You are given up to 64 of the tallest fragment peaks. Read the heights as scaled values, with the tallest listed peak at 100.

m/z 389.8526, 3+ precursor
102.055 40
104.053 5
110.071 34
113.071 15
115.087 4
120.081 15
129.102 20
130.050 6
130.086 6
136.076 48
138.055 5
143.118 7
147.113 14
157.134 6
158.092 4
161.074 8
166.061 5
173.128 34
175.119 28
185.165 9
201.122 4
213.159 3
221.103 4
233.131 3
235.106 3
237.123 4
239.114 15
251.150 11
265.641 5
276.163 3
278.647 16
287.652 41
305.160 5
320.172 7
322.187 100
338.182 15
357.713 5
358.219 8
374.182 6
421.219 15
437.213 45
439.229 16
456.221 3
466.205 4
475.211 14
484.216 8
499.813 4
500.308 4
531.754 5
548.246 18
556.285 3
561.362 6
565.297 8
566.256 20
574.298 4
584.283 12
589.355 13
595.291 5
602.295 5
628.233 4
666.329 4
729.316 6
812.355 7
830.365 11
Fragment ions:
imm E	102.055
imm H	110.071
imm F	120.081
imm Y	136.076
y1-NH3	158.092
a2	173.128
y1	175.119
b2	201.122
internal-HT-H2O	221.103
internal-HT	239.114
internal-IH	251.150
y2-NH3	305.160
b3-H2O	320.172
y2	322.187
b3	338.182
b4-H2O	421.219
y3	437.213
b4	439.229
y7-H2O++	475.211
y7++	484.216
y8-H2O++	531.754
y4-H2O	548.246
y4	566.256
a5	574.298
b5-H2O	584.283
b5	602.295
y5	729.316
y6-H2O	812.355
y6	830.365
Best match: SIHTYEDFR
Match probability: 99%
Other contenders: none found
Chemical formula: C52H74N14O17
Calculated monoisotopic mass: 1166.5356 Da
Precursor error: +0.3 ppm
Share of listed intensity explained: 67%
Measured neutral mass: 1166.536 Da
Order taken from the database: S1-I2

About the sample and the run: Digestion protease: trypsin. Acquisition details: instrument Orbitrap Exploris 480, fragmentation HCD.